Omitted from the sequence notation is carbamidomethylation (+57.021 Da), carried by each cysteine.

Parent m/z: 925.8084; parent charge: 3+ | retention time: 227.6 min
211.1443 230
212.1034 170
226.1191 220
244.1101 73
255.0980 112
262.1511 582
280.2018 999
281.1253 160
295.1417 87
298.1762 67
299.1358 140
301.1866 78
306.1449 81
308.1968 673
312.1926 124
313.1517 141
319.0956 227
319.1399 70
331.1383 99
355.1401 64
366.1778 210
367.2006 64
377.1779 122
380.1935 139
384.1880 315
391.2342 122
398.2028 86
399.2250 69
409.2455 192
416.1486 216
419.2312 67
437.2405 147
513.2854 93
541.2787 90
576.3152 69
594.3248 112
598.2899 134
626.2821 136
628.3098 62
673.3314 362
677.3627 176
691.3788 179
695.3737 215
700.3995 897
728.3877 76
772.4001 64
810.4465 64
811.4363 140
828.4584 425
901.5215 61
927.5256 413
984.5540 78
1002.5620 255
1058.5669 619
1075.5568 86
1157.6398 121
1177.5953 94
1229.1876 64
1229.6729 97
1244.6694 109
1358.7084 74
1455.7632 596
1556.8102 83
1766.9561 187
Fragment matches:
y2 +SR	262.1511
y3 +D	377.1779
y6 +PLL	700.3995
y7 +Q	828.4584
y8 +V	927.5256
y9 +M	1058.5669
y10 +V	1157.6398
y11 +S	1244.6694
y12 +N	1358.7084
y13 +P	1455.7632
y13(2+)	728.3877
y14 +T	1556.8102
y16 +PL	1766.9561
b2 +[Acetyl]-M[Oxidation]E	319.0956
b3 +P	416.1486
b5 +PI	626.2821
y7-H2O	810.4465
y7-NH3	811.4363
b2-CH4SO	255.0980
a5	598.2899
internal-PI	211.1443
internal-PN	212.1034
internal-PQ	226.1191
internal-PNS-H2O	281.1253
internal-PQS-H2O	295.1417
internal-PNS	299.1358
internal-PPI	308.1968
internal-PLT	312.1926
internal-PQS	313.1517
internal-PQSA	384.1880
internal-PNSV	398.2028
internal-PLTP	409.2455
internal-EPPI	437.2405
internal-PIPQSA	594.3248
internal-PNSVMV	628.3098
Potential peptides: {"[Acetyl]-M[Oxidation]EPPIPQSAPLTPNSVMVQPLLDSR": "99%"}
Mods: acetylation on the N-terminus and oxidation on M1; Elemental formula: C121H199N31O39S2; Mass error: +1.8 ppm; Cleavages seen: 15 of 24; From protein: Protein sprouty homolog 4 (SPRY4, Q9C004); Measured neutral mass: 2774.403 Da; Residues the ladder does not order: M1-E2, P4-I5, P6-A9, P10-L11, P20-L22, S24-R25

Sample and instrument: The biological source of the sample is Homo sapiens. Recorded for this sample: material: cell line; strain: JHOS4. The digesting enzyme was trypsin. Peptide fragmentation: HCD.